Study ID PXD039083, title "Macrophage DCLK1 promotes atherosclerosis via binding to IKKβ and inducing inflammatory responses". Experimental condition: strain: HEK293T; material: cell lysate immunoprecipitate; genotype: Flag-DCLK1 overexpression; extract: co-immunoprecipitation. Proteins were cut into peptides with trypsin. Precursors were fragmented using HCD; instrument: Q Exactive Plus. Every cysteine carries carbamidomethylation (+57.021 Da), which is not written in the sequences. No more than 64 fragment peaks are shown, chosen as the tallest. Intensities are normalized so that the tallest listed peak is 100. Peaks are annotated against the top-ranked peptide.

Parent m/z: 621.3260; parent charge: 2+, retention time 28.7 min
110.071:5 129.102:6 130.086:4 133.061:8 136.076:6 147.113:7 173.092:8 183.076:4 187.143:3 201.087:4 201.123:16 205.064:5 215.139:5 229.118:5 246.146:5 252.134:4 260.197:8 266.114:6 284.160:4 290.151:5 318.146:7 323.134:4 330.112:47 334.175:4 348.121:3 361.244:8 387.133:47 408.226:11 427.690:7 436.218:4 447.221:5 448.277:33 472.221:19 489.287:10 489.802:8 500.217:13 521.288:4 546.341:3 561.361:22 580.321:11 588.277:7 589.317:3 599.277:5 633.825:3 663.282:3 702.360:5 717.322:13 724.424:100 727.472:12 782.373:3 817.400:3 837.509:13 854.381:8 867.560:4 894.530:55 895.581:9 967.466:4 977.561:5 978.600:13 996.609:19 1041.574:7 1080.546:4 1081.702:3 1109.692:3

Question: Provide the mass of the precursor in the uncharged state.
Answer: First m/z − 1.00728, then × 2: 1240.637 Da.

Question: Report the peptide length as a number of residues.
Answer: Number of residues: 11.

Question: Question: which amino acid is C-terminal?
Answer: K (lysine).

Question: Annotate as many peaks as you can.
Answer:
147.113 → y1 +K
260.197 → y2 +L
361.244 → y3 +T
448.277 → y4 +S
561.361 → y5 +I
724.424 → y6 +Y
837.509 → y7 +I
894.530 → y8 +G
1041.574 → y9 +M(+15.99)
521.288 → y9^2
201.087 → b2 +EA
348.121 → b3 +M(+15.99)
129.102 → y1-H2O
130.086 → y1-NH3
977.561 → y9-CH4SO
489.287 → y9-CH4SO^2
183.076 → b2-H2O
330.112 → b3-H2O
387.133 → b4-H2O
500.217 → b5-H2O
663.282 → b6-H2O
173.092 → a2
187.143 → int. TL-CO
201.123 → int. IS
205.064 → int. M(+15.99)G
215.139 → int. TL
318.146 → int. M(+15.99)GI
334.175 → int. GIY
136.076 → Y immonium

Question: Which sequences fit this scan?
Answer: EAM(+15.99)GIYISTLK (0.99)

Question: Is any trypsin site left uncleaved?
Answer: The peptide contains none.